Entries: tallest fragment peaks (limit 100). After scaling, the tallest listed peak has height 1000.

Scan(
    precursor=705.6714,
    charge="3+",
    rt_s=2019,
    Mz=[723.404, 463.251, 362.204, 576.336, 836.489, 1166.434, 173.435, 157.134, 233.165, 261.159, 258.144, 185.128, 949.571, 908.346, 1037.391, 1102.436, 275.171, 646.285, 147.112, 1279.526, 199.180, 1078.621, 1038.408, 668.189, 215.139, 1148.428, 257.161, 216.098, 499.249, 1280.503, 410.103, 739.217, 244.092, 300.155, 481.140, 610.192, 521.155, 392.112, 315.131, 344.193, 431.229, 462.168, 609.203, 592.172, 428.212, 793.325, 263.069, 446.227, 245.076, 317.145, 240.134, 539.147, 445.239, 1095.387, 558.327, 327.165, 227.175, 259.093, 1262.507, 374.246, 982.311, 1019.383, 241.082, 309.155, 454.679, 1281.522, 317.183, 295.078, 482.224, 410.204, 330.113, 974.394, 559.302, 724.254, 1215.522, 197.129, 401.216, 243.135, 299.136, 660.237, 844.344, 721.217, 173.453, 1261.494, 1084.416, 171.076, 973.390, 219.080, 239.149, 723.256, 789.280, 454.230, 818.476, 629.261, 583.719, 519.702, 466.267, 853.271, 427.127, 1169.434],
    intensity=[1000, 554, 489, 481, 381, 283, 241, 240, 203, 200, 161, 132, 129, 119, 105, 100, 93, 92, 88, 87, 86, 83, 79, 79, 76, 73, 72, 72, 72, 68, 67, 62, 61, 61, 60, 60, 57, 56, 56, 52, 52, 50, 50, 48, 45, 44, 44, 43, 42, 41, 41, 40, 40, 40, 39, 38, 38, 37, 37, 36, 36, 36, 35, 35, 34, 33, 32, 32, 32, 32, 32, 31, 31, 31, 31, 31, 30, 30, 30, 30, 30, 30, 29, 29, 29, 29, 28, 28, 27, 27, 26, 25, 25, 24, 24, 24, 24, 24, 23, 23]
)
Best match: ALDQAM(ox)M(ox)DEELIFLTSQK, confident
PTMs: oxidation on M6 and oxidation on M7
Calculated mass: 2113.9912 Da
Share of listed intensity explained: 82%
Cleavages seen: 16 of 17
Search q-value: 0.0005
Protein match: Lon protease (lon, Q180E4)
Residues: 40-57
Protein's organism: Clostridioides difficile
Matched peaks:
| m/z | ion |
|---|---|
| 147.112 | y1 |
| 275.171 | y2 |
| 362.204 | y3 |
| 463.251 | y4 |
| 576.336 | y5 |
| 723.404 | y6 |
| 836.489 | y7 |
| 949.571 | y8 |
| 1078.621 | y9 |
| 185.128 | b2 |
| 300.155 | b3 |
| 428.212 | b4 |
| 499.249 | b5 |
| 646.285 | b6 |
| 793.325 | b7 |
| 908.346 | b8 |
| 1037.391 | b9 |
| 1166.434 | b10 |
| 1279.526 | b11 |
| 257.161 | y2-H2O |
| 258.144 | y2-NH3 |
| 344.193 | y3-H2O |
| 445.239 | y4-H2O |
| 446.227 | y4-NH3 |
| 558.327 | y5-H2O |
| 559.302 | y5-NH3 |
| 818.476 | y7-H2O |
| 410.204 | b4-H2O |
| 482.224 | b5-NH3 |
| 629.261 | b6-NH3 |
| 973.390 | b9-CH4SO |
| 1019.383 | b9-H2O |
| 1102.436 | b10-CH4SO |
| 1148.428 | b10-H2O |
| 1215.522 | b11-CH4SO |
| 1261.494 | b11-H2O |
| 157.134 | a2 |
| 197.129 | internal LT-H2O |
| 199.180 | internal LI-CO |
| 215.139 | internal LT |
| 216.098 | internal SQ |
| 219.080 | internal AM(ox) |
| 227.175 | internal LI |
| 233.165 | internal IF-CO |
| 241.082 | internal EE-H2O |
| 243.135 | internal EL |
| 244.092 | internal DQ |
| 245.076 | internal DE |
| 259.093 | internal EE |
| 261.159 | internal IF |
| 263.069 | internal M(ox)D |
| 295.078 | internal M(ox)M(ox) |
| 299.136 | internal TSQ-H2O |
| 315.131 | internal DQA |
| 317.145 | internal TSQ |
| 374.246 | internal LIF |
| 392.112 | internal M(ox)DE |
| 410.103 | internal M(ox)M(ox)D |
| 462.168 | internal DQAM(ox) |
| 481.140 | internal AM(ox)M(ox)D |
| 521.155 | internal M(ox)DEE |
| 539.147 | internal M(ox)M(ox)DE |
| 974.394 | b9-CH4SO iso1 |
| 1262.507 | b11-H2O iso1 |

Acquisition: Taxon: Clostridioides difficile 630. Sample conditions: strain: 630; material: cell lysate; extract: RNA-bait pull-down eluate (streptavidin beads). The digestion used trypsin. Instrument used: Orbitrap Fusion. Fragmentation used: HCD.